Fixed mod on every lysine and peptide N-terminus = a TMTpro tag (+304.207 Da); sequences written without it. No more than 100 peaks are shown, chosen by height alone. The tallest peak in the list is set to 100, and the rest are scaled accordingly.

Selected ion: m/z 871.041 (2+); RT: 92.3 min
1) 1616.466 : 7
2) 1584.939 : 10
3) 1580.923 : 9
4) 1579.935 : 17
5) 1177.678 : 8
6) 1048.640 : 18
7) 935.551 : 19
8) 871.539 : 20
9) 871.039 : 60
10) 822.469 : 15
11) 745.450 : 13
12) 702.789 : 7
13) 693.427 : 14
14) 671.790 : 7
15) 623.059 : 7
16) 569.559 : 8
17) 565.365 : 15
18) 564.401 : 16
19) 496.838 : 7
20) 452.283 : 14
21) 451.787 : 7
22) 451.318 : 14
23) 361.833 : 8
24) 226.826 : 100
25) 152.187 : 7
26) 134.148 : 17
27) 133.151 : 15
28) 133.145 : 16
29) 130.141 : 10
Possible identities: {"FIQELIELK": "99%"}
PTMs: only the fixed ones | Molecular formula: C70[13C]14H139N13[15N]4O21 | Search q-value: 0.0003 | Protein match: Diaminopimelate epimerase (dapF, Q6MRN0) | Position in protein: 138-146 | Neutral mass: 1740.067 Da
Peak annotations: 871.039 = p^2+, 871.539 = p^2+ iso1, 935.551 = b5, 1048.640 = b6, 134.148 = reporter ion, 564.401 = y2, 133.145 = reporter ion, 133.151 = reporter ion, 565.365 = b2, 822.469 = b4, 693.427 = b3, 452.283 = b1, 451.318 = y1, 130.141 = reporter ion, 1177.678 = b7

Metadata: Sampled organism(s): Bdellovibrio bacteriovorus HD100. Conditions of this sample: strain: HD100 and K-12 MG1655; material: cell pellet; genotype: wild type; medium: Ca/HEPES buffer. The digestion used trypsin. Instrument = Orbitrap Fusion Lumos.